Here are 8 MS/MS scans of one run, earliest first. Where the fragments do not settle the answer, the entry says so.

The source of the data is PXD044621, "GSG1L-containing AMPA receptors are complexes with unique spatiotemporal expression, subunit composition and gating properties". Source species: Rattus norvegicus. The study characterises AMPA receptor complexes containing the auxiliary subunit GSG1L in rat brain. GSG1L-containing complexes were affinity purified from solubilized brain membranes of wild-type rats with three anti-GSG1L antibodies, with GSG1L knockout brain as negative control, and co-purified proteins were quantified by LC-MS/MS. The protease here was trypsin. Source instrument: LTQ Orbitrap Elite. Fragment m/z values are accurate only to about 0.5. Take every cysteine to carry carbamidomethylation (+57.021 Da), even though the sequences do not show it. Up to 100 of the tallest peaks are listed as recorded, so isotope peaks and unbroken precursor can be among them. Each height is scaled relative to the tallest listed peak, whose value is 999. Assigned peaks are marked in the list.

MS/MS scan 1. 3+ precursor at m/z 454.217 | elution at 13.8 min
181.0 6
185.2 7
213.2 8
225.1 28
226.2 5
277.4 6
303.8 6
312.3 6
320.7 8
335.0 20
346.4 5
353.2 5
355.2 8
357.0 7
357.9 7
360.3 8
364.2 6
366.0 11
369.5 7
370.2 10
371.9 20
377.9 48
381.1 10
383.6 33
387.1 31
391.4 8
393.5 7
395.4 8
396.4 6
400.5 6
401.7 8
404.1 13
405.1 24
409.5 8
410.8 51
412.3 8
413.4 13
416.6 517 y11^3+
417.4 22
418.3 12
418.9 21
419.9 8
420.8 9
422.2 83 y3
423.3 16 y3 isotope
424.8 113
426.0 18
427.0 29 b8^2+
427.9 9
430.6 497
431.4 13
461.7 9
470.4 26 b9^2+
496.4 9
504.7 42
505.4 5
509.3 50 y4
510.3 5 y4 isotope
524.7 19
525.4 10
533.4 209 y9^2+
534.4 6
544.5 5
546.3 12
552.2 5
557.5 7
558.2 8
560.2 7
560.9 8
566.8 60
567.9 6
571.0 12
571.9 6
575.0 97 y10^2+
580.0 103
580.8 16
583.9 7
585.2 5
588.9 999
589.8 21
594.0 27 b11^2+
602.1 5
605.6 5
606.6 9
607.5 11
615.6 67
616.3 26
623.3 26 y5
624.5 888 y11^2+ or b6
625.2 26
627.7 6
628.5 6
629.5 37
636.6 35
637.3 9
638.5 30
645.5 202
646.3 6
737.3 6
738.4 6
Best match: LVT[-18.0106]GDRNNSSCR [very likely]
Theoretical neutral mass: 1359.6313 Da; Matched intensity: 39%; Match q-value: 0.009; Species: Rattus norvegicus; Stretches of unproven order: G4-N7, S10-C11

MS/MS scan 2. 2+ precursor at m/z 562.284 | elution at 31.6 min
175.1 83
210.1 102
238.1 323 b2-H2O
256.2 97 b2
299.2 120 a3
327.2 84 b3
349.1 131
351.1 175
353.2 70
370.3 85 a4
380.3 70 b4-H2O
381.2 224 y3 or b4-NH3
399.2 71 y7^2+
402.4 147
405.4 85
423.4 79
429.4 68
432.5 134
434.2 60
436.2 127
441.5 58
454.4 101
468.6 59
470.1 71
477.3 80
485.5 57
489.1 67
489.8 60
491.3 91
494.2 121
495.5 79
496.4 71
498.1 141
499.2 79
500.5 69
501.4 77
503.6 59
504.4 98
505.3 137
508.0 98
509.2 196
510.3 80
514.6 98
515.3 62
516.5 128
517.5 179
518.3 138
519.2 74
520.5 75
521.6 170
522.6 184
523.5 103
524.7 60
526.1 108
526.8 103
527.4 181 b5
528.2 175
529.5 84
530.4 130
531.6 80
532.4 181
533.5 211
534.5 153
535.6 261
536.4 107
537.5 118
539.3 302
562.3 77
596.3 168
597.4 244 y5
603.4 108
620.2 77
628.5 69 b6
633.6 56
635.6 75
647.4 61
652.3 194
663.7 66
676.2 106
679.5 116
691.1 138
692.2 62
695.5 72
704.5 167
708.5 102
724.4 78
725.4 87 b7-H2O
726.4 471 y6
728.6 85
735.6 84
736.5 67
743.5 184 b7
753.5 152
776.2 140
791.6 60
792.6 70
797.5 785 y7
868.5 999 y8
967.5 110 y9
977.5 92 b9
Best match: [+27.9949]-KVAAETDFSK [toss-up]; else K[+27.9949]VAAETDFSK [long shot]
The doubt is over which residue is modified.
Species: Rattus norvegicus

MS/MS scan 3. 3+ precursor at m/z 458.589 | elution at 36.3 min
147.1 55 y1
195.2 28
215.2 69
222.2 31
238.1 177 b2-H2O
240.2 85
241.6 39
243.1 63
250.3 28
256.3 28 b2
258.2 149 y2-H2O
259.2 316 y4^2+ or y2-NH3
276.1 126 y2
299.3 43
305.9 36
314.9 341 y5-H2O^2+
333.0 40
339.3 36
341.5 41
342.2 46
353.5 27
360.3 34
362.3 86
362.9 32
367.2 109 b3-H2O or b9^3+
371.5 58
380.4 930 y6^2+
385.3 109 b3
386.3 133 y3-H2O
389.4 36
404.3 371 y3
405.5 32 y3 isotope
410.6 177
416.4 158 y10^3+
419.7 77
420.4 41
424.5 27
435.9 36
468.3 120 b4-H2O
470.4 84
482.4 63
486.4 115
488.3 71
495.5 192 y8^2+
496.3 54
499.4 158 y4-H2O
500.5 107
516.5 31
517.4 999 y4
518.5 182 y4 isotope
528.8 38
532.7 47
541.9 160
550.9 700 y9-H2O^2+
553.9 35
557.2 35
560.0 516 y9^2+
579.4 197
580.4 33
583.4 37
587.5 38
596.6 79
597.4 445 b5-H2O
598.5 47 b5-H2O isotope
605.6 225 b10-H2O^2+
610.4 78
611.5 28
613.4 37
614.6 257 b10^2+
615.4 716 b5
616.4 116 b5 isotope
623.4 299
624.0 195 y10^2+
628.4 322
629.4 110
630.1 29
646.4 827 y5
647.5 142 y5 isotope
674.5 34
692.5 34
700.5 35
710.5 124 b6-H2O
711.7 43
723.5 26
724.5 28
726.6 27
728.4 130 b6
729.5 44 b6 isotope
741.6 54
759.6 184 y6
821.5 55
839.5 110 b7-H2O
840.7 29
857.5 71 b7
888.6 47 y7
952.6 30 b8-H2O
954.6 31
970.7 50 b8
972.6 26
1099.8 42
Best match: [+27.9949]-VKETELELKEK [very likely]
Theoretical neutral mass: 1372.7450 Da; Matched intensity: 72%; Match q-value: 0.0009; Species: Rattus norvegicus; Stretches of unproven order: none

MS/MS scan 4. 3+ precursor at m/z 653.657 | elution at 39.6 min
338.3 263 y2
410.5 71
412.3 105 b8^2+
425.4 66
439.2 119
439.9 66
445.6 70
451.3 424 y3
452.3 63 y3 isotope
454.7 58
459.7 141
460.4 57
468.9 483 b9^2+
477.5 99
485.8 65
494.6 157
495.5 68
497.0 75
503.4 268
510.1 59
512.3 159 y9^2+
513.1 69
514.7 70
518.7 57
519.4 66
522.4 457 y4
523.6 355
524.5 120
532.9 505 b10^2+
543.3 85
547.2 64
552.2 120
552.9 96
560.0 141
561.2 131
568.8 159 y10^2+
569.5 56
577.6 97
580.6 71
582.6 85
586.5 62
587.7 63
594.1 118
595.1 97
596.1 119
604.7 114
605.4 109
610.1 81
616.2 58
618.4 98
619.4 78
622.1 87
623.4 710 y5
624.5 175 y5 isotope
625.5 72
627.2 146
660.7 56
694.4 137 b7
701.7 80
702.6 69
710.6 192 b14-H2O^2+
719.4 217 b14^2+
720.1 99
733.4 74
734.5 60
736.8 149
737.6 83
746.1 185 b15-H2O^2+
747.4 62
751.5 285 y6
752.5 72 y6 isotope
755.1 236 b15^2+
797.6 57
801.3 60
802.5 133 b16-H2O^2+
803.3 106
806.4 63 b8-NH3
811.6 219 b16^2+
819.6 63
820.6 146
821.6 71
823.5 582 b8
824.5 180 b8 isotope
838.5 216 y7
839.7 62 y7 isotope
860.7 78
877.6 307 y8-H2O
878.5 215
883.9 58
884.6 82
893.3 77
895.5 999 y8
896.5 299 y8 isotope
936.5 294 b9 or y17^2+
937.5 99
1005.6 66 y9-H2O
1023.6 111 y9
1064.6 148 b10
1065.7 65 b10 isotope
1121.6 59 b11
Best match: SPN[+0.9840]HGTVELQGSQTALYR [very likely]
Theoretical neutral mass: 1957.9494 Da; Matched intensity: 58%; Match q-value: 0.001; Species: Rattus norvegicus; Stretches of unproven order: S1-V7, Y17-R18

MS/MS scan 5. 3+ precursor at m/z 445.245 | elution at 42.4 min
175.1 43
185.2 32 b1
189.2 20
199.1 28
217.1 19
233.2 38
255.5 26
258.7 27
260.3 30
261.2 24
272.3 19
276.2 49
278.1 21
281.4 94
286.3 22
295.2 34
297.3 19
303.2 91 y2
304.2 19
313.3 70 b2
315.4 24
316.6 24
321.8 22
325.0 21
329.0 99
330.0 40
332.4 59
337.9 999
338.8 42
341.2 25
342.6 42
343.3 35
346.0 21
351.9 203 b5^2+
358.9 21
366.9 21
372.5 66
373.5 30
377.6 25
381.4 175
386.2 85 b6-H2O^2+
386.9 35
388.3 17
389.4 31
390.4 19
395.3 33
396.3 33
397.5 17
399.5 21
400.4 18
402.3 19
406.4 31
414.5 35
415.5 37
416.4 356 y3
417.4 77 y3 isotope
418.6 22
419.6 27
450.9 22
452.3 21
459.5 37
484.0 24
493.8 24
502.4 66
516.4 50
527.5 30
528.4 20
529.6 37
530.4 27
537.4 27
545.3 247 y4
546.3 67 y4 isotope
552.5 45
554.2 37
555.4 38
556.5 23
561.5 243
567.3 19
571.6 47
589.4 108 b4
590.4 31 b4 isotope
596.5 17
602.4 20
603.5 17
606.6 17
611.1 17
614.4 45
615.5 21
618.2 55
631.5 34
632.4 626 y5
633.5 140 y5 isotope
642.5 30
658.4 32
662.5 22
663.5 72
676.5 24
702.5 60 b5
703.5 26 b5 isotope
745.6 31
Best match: [+27.9949]-RKEFLSELQR [likely]; else RK[+27.9949]EFLSELQR [long shot]
The doubt is over which residue is modified.
Species: Rattus norvegicus

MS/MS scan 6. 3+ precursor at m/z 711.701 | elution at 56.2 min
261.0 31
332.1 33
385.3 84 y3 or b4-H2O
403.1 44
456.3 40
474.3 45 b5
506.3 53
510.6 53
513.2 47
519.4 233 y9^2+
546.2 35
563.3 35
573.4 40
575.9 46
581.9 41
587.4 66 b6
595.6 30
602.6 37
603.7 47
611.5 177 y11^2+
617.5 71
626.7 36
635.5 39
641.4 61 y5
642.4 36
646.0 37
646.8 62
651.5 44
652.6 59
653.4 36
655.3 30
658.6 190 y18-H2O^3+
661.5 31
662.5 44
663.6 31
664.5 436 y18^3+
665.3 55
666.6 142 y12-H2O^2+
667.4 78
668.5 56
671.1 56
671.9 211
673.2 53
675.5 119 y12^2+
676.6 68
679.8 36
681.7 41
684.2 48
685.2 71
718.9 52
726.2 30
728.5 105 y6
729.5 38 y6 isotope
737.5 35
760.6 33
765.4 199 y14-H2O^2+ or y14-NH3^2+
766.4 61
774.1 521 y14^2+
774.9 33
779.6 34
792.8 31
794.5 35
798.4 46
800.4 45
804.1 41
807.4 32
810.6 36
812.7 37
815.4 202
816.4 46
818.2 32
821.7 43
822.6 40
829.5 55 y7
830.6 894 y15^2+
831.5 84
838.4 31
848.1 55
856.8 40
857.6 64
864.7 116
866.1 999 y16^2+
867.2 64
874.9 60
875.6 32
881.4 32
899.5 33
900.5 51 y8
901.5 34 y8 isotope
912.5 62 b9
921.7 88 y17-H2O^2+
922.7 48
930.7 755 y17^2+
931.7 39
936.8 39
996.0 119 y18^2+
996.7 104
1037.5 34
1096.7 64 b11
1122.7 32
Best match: AAMEALQS[-18.0106]QALHATSQQPLR [likely]

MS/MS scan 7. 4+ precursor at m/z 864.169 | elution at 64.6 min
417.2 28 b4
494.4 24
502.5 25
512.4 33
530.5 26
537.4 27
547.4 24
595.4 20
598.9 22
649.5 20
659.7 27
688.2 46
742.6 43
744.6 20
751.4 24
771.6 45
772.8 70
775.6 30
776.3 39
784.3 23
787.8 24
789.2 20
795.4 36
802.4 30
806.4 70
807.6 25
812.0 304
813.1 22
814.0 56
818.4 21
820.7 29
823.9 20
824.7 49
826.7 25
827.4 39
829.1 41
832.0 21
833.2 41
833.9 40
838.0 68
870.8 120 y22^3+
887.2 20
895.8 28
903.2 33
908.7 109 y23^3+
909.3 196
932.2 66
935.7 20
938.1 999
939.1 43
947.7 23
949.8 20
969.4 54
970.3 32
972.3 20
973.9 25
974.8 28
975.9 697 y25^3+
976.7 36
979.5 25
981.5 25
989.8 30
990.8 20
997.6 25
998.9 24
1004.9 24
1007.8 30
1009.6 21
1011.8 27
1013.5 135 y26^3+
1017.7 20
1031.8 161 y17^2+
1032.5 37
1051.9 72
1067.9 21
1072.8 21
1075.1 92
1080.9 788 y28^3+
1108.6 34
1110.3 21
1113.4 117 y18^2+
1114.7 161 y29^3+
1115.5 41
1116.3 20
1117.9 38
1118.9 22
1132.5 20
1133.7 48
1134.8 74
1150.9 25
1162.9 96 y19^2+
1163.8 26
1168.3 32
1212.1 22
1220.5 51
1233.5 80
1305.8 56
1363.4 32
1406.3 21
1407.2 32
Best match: ITSDLLSNGIDVYPQKEFDEDAEDRLVN[+0.9840]EK [likely]; else ITSDLLSNGIDVYPQ[+0.9840]KEFDEDAEDRLVNEK [long shot]; else ITSDLLSN[+0.9840]GIDVYPQKEFDEDAEDRLVNEK [long shot]
The doubt is over which residue is modified.

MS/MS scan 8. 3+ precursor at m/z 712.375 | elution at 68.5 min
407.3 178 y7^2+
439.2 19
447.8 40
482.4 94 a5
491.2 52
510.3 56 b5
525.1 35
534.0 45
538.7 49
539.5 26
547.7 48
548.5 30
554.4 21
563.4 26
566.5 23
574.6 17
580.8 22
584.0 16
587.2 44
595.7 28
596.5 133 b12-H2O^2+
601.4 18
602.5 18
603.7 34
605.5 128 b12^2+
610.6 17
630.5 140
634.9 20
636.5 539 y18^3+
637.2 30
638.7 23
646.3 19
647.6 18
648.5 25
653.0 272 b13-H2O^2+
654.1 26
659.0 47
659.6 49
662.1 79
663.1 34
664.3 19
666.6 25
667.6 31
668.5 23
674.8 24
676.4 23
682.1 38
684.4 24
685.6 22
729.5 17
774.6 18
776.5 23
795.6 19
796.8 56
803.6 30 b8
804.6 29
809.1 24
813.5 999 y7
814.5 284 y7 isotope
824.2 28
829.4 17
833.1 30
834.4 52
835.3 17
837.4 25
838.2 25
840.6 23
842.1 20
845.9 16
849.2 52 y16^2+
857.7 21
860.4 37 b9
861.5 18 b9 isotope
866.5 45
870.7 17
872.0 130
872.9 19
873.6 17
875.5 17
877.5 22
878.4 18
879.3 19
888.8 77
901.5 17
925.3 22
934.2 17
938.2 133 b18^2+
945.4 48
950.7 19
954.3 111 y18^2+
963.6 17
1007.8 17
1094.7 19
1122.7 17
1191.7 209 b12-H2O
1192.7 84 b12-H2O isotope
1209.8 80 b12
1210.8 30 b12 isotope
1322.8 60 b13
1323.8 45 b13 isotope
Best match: [+27.9949]-TVPLAGHVGFDSLPDQLVNK [likely]; else T[+27.9949]VPLAGHVGFDSLPDQLVNK [long shot]
The doubt is over which residue is modified.